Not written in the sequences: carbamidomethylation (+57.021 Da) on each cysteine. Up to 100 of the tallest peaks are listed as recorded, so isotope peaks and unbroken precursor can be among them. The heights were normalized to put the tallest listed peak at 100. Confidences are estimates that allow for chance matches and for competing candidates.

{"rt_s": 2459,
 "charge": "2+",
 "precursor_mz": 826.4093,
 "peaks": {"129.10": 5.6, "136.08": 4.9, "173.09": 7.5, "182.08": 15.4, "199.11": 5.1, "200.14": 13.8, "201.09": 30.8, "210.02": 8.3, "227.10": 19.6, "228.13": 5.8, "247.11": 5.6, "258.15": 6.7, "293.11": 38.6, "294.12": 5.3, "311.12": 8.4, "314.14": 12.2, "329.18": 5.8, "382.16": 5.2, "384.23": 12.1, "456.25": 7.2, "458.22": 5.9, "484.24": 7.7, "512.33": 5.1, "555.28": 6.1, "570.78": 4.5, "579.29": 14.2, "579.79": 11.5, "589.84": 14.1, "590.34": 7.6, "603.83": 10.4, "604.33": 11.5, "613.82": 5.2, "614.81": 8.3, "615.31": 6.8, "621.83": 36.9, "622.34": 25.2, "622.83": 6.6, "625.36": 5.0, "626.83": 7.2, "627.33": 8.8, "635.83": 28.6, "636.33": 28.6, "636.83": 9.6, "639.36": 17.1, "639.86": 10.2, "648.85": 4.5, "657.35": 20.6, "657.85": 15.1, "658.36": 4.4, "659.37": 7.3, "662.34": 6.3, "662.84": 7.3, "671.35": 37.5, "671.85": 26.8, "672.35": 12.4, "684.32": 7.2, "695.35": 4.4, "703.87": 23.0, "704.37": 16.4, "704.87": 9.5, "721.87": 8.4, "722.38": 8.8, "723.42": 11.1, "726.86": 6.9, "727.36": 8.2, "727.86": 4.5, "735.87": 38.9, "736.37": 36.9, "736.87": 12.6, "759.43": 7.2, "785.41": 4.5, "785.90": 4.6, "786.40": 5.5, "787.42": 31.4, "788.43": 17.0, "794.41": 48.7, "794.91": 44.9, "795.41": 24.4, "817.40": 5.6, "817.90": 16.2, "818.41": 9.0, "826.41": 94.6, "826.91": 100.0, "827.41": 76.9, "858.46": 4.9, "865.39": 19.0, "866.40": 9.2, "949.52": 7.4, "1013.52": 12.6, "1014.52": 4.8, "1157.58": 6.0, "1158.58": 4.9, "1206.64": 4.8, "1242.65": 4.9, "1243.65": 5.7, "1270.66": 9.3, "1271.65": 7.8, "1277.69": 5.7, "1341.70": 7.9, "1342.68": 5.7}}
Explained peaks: 826.91 is prec(2+) iso1, 826.41 is prec(2+), 827.41 is prec(2+) iso2, 794.41 is prec-CH4SO(2+), 794.91 is prec-CH4SO(2+) iso1, 735.87 is b14(2+), 293.11 is y2-H2O, 671.35 is b13(2+), 736.37 is b14(2+) iso1, 787.42 is b7, 201.09 is internal-AE, 635.83 is b12(2+), 636.33 is b12(2+) iso1, 671.85 is b13(2+) iso1, 795.41 is prec-CH4SO(2+) iso2, 227.10 is internal-PE, 865.39 is y8, 788.43 is b7 iso1, 817.90 is prec-NH3(2+), 182.08 is y1, 579.29 is b11(2+), 200.14 is a2, 736.87 is b14(2+) iso2, 1013.52 is b9, 672.35 is b13(2+) iso2, 314.14 is internal-PES, 384.23 is b3, 579.79 is b11(2+) iso1, 723.42 is b7-CH4SO, 636.83 is b12(2+) iso2, 1270.66 is b12, 866.40 is y8 iso1, 818.41 is prec-NH3(2+) iso1, 627.33 is b12-NH3(2+), 311.12 is y2, 727.36 is b14-NH3(2+), 1341.70 is b13, 484.24 is internal-PESGL, 173.09 is internal-AE-CO, 949.52 is b9-CH4SO, 659.37 is b5, 662.84 is b13-NH3(2+), 626.83 is b12-H2O(2+), 759.43 is a7, 726.86 is b14-H2O(2+), 258.15 is internal-SGL, 662.34 is b13-H2O(2+), 555.28 is internal-PESGLA, 1157.58 is b11, 228.13 is b2, 329.18 is internal-SGLA, 1277.69 is b13-CH4SO, 817.40 is prec-H2O(2+), 294.12 is y2-H2O iso1, 382.16 is y3, 512.33 is b4, 199.11 is internal-PE-CO, 136.08 is Imm-Y, 1158.58 is b11 iso1, 1014.52 is b9 iso1, 570.78 is b11-NH3(2+), 727.86 is b14-NH3(2+) iso1
Putative peptide: NLRKM[Oxidation]GAPESGLAEY
Certainty: 0.99
Modified residues: oxidation on M5 | Chemical formula: C70H114N20O24S | Theoretical neutral mass: 1650.8036 Da | Precursor error: +0.3 ppm | Intensity explained: 75% | Backbone bonds with an ion: 10 of 14 | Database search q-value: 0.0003 | Neutral mass: 1650.804 Da

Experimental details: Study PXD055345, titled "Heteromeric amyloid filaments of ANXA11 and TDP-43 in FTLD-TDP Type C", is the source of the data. Sample origin: Homo sapiens. The sample: material: prefrontal cortex, sarkosyl-insoluble filament extract; clinical group: FTLD-TDP type C; extract: sarkosyl-insoluble, chymotrypsin digest; fraction: 1. The protein sample was treated with chymotrypsin for digestion. Peptides were fragmented with HCD and the spectra were recorded on Q Exactive Plus.